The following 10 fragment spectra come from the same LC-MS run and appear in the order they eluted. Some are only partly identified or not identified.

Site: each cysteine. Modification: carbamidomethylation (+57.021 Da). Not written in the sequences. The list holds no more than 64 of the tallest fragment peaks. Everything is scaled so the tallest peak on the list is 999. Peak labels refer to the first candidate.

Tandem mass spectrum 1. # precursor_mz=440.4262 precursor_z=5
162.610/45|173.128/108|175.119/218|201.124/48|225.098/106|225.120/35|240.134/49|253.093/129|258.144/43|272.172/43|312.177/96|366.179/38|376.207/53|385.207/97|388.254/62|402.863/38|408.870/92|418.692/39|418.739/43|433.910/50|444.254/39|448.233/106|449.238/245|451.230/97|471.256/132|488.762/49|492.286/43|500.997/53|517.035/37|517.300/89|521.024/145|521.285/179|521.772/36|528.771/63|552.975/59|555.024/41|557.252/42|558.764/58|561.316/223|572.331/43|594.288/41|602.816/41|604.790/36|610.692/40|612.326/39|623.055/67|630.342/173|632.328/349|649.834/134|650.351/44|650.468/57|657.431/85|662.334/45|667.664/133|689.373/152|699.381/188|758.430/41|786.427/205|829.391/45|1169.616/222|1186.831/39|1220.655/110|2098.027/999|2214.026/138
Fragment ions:
m/z 175.119: y1
m/z 312.177: y2
m/z 449.238: y3
m/z 225.120: y3++
m/z 699.381: y5
m/z 471.256: y7++
m/z 528.771: y8++
m/z 1169.616: y9
m/z 649.834: y10++
m/z 667.664: y16+++
m/z 2098.027: y17
m/z 557.252: int(PSKED)
Plausible peptides: {"VPSKEDDKEIDLEHLHHR with an M+1 precursor": 0.99}
PTMs: none
Measured neutral mass: 2197.095 Da (M+1 peak)
Stretches of unproven order: S3-K8, L12-E13, H14-L15

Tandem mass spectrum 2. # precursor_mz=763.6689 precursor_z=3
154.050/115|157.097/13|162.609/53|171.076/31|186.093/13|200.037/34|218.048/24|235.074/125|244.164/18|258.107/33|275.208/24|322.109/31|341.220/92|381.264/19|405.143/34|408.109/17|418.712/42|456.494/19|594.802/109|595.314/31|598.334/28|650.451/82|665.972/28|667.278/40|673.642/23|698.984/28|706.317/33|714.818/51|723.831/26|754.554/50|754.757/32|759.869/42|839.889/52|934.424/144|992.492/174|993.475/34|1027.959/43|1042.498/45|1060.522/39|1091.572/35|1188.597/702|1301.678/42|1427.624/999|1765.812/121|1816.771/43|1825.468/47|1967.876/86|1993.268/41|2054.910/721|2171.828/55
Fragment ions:
m/z 275.208: y2
m/z 598.334: y5
m/z 992.492: y9
m/z 1188.597: y11
m/z 594.802: y11++
m/z 1301.678: y12
m/z 759.869: y14++
m/z 839.889: y15++
m/z 1765.812: y16
m/z 1967.876: y18
m/z 2054.910: y19
m/z 1027.959: y19++
m/z 235.074: b2
m/z 322.109: b3
m/z 171.076: b2-CH4SO
m/z 258.107: b3-CH4SO
m/z 405.143: b4-H2O
Plausible peptides: {"SM[Oxidation]STTSCGCLPVSGSYHGEKK": 0.99}
PTMs: oxidation on M2
Measured neutral mass: 2287.985 Da
Stretches of unproven order: S1-M2, G8-C9, P11-V12, S13-Y16, H17-E19

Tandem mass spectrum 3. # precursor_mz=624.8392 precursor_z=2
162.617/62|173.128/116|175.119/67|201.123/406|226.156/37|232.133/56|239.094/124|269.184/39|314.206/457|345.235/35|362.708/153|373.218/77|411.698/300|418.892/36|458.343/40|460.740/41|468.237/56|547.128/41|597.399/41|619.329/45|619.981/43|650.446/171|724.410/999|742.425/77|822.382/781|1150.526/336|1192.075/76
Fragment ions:
m/z 175.119: y1
m/z 373.218: y3
m/z 822.382: y7
m/z 411.698: y7++
m/z 468.237: y8++
m/z 201.123: b2
m/z 314.206: b3
m/z 724.410: y7-H3PO4
m/z 362.708: y7-H3PO4++
m/z 173.128: a2
Plausible peptides: {"SLIIPGKS[Phospho]PTR": 0.98}
PTMs: phosphorylation on S8
Measured neutral mass: 1247.664 Da
Stretches of unproven order: S1-L2, P5-S8, P9-T10

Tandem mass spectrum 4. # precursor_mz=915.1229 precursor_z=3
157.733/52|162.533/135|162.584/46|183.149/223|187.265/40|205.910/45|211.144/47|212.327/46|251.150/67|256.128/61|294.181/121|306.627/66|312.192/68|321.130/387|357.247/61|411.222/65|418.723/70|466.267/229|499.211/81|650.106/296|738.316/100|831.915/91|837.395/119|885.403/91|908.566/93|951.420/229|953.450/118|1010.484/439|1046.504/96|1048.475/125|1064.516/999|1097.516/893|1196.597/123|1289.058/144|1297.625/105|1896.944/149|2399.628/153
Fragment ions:
m/z 411.222: y3
m/z 953.450: y8
m/z 1010.484: y9
m/z 1097.516: y10
m/z 1196.597: y11
m/z 1297.625: y12
m/z 738.316: b7
m/z 837.395: b8
m/z 951.420: b9
m/z 1064.516: b10
m/z 831.915: y16-NH3++
m/z 1046.504: b10-H2O
m/z 183.149: int(IP-CO)
m/z 211.144: int(IP)
m/z 294.181: int(PIT-H2O)
m/z 312.192: int(PIT)
Plausible peptides: {"NN[Deamidated]GHSVQVNIPITATVSGGNLEETYK": 0.70, "N[Deamidated]NGHSVQVNIPITATVSGGNLEETYK": 0.15}
These differ only in where the modification sits.
Measured neutral mass: 2742.347 Da

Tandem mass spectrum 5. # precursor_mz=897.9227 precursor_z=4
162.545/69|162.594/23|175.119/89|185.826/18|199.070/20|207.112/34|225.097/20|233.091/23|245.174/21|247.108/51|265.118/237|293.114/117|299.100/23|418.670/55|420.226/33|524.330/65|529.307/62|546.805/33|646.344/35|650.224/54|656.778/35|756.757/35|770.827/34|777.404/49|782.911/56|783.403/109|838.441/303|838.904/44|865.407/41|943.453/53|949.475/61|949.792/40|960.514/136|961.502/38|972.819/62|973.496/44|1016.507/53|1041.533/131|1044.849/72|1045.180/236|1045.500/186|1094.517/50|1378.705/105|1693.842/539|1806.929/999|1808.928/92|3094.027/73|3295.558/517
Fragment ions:
m/z 175.119: y1
m/z 524.330: y4
m/z 1041.533: y8
m/z 646.344: y10++
m/z 1378.705: y11
m/z 782.911: y13++
m/z 1693.842: y14
m/z 1806.929: y15
m/z 960.514: y16++
m/z 972.819: y25+++
m/z 1044.849: y27+++
m/z 3295.558: y28
m/z 865.407: y29++++
m/z 293.114: b2
m/z 838.904: y14-NH3++
m/z 265.118: a2
m/z 225.097: int(SH)
m/z 1045.180: y27+++ isotope
Plausible peptides: {"EYYSEADASHCINQILESVSHIHQHDIVHR with an M+1 precursor": 0.85}
PTMs: only the fixed ones
Measured neutral mass: 3587.662 Da (M+1 peak)
Stretches of unproven order: S4-E5, A6-Q14, S18-V19, H21-I22, H23-D26, I27-H29

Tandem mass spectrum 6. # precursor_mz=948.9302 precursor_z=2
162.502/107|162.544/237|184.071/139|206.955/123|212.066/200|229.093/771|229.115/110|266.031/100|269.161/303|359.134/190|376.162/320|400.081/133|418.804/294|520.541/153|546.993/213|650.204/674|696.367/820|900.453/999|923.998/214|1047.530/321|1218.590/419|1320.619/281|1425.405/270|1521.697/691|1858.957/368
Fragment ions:
m/z 269.161: y2
m/z 696.367: y6
m/z 900.453: y8
m/z 1047.530: y9
m/z 1218.590: y11
m/z 1521.697: y14
m/z 229.093: b2
m/z 376.162: b3
m/z 212.066: b2-NH3
m/z 359.134: b3-NH3
Plausible peptides: {"NNFSDTGNFGFGIQEHI": 0.90}
PTMs: none
Measured neutral mass: 1895.846 Da
Stretches of unproven order: S4-T6, G7-N8, G10-F11, G12-E15, H16-I17

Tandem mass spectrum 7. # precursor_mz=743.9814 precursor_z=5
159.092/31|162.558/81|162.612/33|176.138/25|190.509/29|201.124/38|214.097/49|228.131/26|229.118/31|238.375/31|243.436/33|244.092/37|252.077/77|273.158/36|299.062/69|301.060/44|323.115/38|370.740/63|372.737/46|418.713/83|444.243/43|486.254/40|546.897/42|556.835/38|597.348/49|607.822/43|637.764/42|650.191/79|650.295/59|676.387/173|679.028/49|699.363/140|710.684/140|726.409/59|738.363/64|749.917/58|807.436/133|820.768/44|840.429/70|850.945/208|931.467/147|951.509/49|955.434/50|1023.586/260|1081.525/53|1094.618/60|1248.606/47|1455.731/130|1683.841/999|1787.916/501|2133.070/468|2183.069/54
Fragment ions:
m/z 444.243: y4
m/z 699.363: y7
m/z 1023.586: y10
m/z 1094.618: y11
m/z 597.348: y12++
m/z 676.387: y14++
m/z 749.917: y15++
m/z 807.436: y16++
m/z 850.945: y17++
m/z 1787.916: y18
m/z 840.429: y25+++
m/z 1455.731: b14
m/z 1683.841: b16
m/z 201.124: y2-NH3
m/z 229.118: int(ID)
Plausible peptides: {"DVKPKPTSIDDSTALDMLSSDFSAVAPVKPSAPEAK with an M+1 precursor": 0.90}
PTMs: none
Measured neutral mass: 3714.871 Da (M+1 peak)
Stretches of unproven order: D1-D11, S12-A14, L15-D16, M17-L18, S23-A24, P27-K29, P30-A32, P33-K36

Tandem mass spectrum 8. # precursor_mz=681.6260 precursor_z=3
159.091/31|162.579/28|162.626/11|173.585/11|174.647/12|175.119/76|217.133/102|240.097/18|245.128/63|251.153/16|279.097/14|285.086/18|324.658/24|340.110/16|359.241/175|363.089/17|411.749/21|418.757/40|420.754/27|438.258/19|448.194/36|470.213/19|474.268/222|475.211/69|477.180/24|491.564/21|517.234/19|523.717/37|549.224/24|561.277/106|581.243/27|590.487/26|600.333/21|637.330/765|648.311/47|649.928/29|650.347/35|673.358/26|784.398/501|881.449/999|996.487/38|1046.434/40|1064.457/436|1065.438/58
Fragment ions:
m/z 175.119: y1
m/z 359.241: y3
m/z 474.268: y4
m/z 637.330: y5
m/z 784.398: y6
m/z 881.449: y7
m/z 996.487: y8
m/z 448.194: b5-H3PO4
m/z 561.277: b6-H3PO4
m/z 648.311: b7-H3PO4
m/z 324.658: b7-H3PO4++
m/z 475.211: b9-H3PO4++
m/z 217.133: int(PF-CO)
m/z 245.128: int(PF)
m/z 251.153: int(HL)
m/z 279.097: int(YD)
m/z 159.091: imm W
Plausible peptides: {"GS[Phospho]PSHLSWDDPFYDIAR": 0.65, "GSPS[Phospho]HLSWDDPFYDIAR": 0.25, "GSPSHLS[Phospho]WDDPFYDIAR": 0.10}
These differ only in where the modification sits.
Source protein: Rho GTPase-activating protein 1-like (LOC113051460, A0A6P6KFY1)
Measured neutral mass: 2041.856 Da

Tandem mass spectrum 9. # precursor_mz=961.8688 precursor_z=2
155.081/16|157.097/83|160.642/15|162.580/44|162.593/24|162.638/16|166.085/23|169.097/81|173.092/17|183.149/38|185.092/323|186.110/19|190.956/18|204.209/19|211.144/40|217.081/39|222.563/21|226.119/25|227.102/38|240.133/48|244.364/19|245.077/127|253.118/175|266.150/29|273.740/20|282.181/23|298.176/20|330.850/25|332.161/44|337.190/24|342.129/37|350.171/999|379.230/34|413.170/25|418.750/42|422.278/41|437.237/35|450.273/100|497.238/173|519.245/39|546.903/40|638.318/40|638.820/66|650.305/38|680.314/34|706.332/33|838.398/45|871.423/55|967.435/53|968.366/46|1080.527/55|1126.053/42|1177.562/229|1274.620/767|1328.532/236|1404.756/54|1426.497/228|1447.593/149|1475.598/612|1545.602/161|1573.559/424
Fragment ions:
m/z 166.085: y1
m/z 253.118: y2
m/z 350.171: y3
m/z 497.238: y4
m/z 245.077: b2
m/z 1426.497: b11
m/z 1573.559: b12
m/z 332.161: y3-H2O
m/z 1328.532: b11-H3PO4
m/z 1475.598: b12-H3PO4
m/z 217.081: a2
m/z 157.097: int(PS-CO)
m/z 185.092: int(PS)
Plausible peptides: {"DELDDERS[Phospho]QEEFPSF": 0.85}
PTMs: phosphorylation on S8
Measured neutral mass: 1921.723 Da
Stretches of unproven order: D1-E2, L3-E11

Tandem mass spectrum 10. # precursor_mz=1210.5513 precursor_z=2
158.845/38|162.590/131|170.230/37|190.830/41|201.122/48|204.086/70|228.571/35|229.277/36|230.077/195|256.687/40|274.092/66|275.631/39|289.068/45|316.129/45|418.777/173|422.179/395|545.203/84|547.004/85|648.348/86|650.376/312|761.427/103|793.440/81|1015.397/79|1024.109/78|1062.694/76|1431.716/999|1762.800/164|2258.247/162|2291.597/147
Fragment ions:
m/z 422.179: y3
m/z 648.348: y5
m/z 761.427: y6
m/z 1431.716: y12
m/z 1762.800: y15
m/z 230.077: b2
m/z 545.203: b4
m/z 201.122: int(LS)
m/z 316.129: int(WE)
Plausible peptides: {"NN[Deamidated]WELSDEPETLDDILISCR": 0.55, "N[Deamidated]NWELSDEPETLDDILISCR": 0.30}
Source protein: Glutamate decarboxylase 2 (GAD65, Q9IAT4)
Measured neutral mass: 2419.088 Da

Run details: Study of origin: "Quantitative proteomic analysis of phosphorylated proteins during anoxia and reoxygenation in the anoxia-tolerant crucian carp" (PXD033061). The sample analysed here came from Carassius carassius. Experimental condition: material: brain; extract: phosphopeptides (TiO2 enrichment). The peptides come from proteins digested with trypsin. Measurements were performed with Q Exactive as the instrument.